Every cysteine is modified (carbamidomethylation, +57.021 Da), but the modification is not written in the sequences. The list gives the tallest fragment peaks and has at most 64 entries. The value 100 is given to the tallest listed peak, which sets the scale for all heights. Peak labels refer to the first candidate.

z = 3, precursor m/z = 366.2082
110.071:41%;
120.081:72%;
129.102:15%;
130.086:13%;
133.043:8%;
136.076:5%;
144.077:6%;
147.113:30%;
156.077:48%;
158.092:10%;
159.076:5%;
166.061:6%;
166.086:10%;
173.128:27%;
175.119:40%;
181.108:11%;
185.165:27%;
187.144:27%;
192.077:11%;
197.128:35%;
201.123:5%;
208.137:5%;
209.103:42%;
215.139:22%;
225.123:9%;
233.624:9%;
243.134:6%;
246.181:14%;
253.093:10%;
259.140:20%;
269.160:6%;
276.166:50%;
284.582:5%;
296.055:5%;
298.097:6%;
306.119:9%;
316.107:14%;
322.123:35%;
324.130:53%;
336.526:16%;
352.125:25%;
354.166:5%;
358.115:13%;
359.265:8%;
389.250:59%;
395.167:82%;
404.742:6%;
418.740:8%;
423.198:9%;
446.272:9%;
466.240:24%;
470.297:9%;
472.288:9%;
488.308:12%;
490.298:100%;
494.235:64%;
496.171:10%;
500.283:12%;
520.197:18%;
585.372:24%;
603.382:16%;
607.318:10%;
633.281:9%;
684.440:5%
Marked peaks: 175.119 = y(1) +R, 276.166 = y(2) +T, 389.250 = y(3) +L, 490.298 = y(4) +T, 603.382 = y(5) +L, 209.103 = b(2) +AH, 324.130 = b(3) +D, 395.167 = b(4) +A, 494.235 = b(5) +V, 607.318 = b(6) +L, 158.092 = y(1)-NH3, 259.140 = y(2)-NH3, 472.288 = y(4)-H2O, 585.372 = y(5)-H2O, 684.440 = y(6)-H2O, 306.119 = b(3)-H2O, 181.108 = a(2), 466.240 = a(5), 187.144 = int LT-CO, 197.128 = int LT-H2O, 215.139 = int LT, 253.093 = int HD, 423.198 = int HDAV, 110.071 = imm H
Likeliest peptide: AHDAVLTLTR (very high)
PTMs: none
Chemical formula: C47H81N15O15
Intensity explained: 58%
Backbone bonds with an ion: 8 of 9
Protein match: Retinal guanylyl cyclase 1 (GUCY2D, P55203)
Residues: 309-318
Stretches of unproven order: A1-H2

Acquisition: Species sampled: Bos taurus. Sample details: material: rod outer segment membranes. The peptides result from digestion with trypsin. The instrument in this experiment was Orbitrap Exploris 480; ions were fragmented by HCD.